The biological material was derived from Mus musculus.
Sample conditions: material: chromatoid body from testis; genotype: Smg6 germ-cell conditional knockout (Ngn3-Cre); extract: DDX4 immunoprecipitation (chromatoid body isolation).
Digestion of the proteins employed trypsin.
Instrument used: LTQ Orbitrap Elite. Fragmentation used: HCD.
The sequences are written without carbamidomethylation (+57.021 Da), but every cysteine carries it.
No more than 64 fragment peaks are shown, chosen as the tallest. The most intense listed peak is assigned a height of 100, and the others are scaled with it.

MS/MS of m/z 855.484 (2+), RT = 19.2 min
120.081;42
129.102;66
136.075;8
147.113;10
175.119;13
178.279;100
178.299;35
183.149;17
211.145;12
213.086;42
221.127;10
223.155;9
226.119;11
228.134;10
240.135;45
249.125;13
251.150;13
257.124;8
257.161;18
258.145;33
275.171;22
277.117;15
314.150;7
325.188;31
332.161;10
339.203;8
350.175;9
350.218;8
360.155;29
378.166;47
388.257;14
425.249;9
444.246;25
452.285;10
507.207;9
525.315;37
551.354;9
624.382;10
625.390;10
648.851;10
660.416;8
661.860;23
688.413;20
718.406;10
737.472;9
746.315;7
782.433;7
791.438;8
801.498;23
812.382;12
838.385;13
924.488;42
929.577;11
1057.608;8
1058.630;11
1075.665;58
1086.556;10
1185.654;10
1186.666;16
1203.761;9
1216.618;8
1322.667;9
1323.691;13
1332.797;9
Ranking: {"(+42.01)-STFEKPQIIVHIQK": "99%"}
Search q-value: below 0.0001; Order taken from the database: S1-F3, P6-I8
Peak labels: 120.08 = immonium F; 129.10 = y_1-H2O; 147.11 = y_1; 213.09 = b_2-H2O; 257.16 = y_2-H2O; 258.15 = y_2-NH3; 275.17 = y_2; 339.20 = int PQI; 350.18 = a_3; 350.22 = int IVH; 360.16 = b_3-H2O; 378.17 = b_3; 388.26 = y_3; 452.29 = int PQII; 507.21 = b_4; 525.32 = y_4; 551.35 = int PQIIV; 624.38 = y_5; 661.86 = b_11(2+); 688.41 = int PQIIVH; 718.41 = b_12(2+); 737.47 = y_6; 782.43 = b_13(2+); 1058.63 = y_9-NH3; 1075.67 = y_9; 1185.65 = b_10; 1203.76 = y_10; 1332.80 = y_11